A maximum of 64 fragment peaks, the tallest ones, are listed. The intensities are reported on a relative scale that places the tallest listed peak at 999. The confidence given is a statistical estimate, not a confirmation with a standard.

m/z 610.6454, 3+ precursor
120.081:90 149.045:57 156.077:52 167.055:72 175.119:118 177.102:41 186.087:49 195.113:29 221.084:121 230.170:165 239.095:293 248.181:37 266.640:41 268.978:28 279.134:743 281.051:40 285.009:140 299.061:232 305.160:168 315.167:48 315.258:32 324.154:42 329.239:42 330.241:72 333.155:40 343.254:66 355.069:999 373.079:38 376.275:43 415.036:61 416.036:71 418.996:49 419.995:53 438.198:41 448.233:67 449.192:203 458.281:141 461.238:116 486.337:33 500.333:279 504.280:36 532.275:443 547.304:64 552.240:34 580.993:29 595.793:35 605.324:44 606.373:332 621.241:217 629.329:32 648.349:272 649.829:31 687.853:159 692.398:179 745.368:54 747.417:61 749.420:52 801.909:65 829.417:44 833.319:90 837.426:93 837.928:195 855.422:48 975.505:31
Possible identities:
1. [+229.1629]-C[+57.0215]AAPPENNVTVAAMR [almost certain, 99%]
Precursor error: +0.9 ppm
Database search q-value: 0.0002
Neutral mass: 1828.914 Da
Order not fixed by the main ion series: C1-A2, P5-E6, A12-M14
Interpreted peaks:
120.081 90 ?
149.045 57 ?
156.077 52 ?
167.055 72 ?
175.119 118 y1
177.102 41 ?
186.087 49 ?
195.113 29 ?
221.084 121 ?
230.170 165 intact tag
239.095 293 ?
248.181 37 ?
266.640 41 ?
268.978 28 ?
279.134 743 ?
281.051 40 ?
285.009 140 ?
299.061 232 ?
305.160 168 ?
315.167 48 ?
315.258 32 ?
324.154 42 ?
329.239 42 ?
330.241 72 ?
333.155 40 ?
343.254 66 ?
355.069 999 ?
373.079 38 ?
376.275 43 ?
415.036 61 ?
416.036 71 ?
418.996 49 ?
419.995 53 ?
438.198 41 ?
448.233 67 y4
449.192 203 ?
458.281 141 ?
461.238 116 b2
486.337 33 ?
500.333 279 ?
504.280 36 a3
532.275 443 b3
547.304 64 y5
552.240 34 ?
580.993 29 ?
595.793 35 ?
605.324 44 ?
606.373 332 ?
621.241 217 ?
629.329 32 b4
648.349 272 y6
649.829 31 y12++
687.853 159 ?
692.398 179 ?
745.368 54 ?
747.417 61 y7
749.420 52 ?
801.909 65 ?
829.417 44 ?
833.319 90 ?
837.426 93 ?
837.928 195 ?
855.422 48 b6
975.505 31 y9

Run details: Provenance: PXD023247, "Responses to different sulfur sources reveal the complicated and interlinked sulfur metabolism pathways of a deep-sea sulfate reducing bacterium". The sample was obtained from Oceanidesulfovibrio marinus. Recorded for this sample: run type: fraction series; strain: CS1; material: cells. Enzyme: trypsin. The instrument in this experiment was Q Exactive Plus; ions were fragmented by HCD.